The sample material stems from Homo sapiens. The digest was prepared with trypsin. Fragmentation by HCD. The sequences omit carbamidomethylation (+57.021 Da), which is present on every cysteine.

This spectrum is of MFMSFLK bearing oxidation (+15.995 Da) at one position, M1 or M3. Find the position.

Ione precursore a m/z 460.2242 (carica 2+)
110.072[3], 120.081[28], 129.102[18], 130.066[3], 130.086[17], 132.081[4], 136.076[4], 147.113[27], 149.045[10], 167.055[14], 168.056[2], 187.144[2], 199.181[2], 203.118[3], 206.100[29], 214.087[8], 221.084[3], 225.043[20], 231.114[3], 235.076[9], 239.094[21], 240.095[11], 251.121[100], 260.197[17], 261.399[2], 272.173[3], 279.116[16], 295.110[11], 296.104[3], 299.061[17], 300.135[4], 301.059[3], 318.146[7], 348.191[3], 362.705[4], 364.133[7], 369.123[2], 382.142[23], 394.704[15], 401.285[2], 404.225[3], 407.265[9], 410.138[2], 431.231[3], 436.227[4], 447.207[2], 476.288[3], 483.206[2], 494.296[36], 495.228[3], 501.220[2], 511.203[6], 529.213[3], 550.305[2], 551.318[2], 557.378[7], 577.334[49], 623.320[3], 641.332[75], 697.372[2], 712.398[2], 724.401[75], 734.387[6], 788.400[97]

The peptide is MFM[Oxidation]SFLK; the site is M3. A modification at M3 accounts for b2 at 279.116, y5 at 641.332 and y6 at 788.400, whereas one at M1 does not.

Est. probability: 0.99
Annotation: Imm-F = 120.081 | y1-H2O = 129.102 | y1-NH3 = 130.086 | y1 = 147.113 | M[Oxidation]S internal = 235.076 | a2 = 251.121 | y2 = 260.197 | b2 = 279.116 | FM[Oxidation] internal = 295.110 | SFL internal = 348.191 | y6-CH4SO++ = 362.705 | FM[Oxidation]S-H2O internal = 364.133 | FM[Oxidation]S internal = 382.142 | y6++ = 394.704 | y3 = 407.265 | y4-H2O = 476.288 | y4 = 494.296 | M[Oxidation]SFL internal = 495.228 | FM[Oxidation]SF internal = 529.213 | y5-CH4SO = 577.334 | y5-H2O = 623.320 | y5 = 641.332 | y6-CH4SO = 724.401 | y6 = 788.400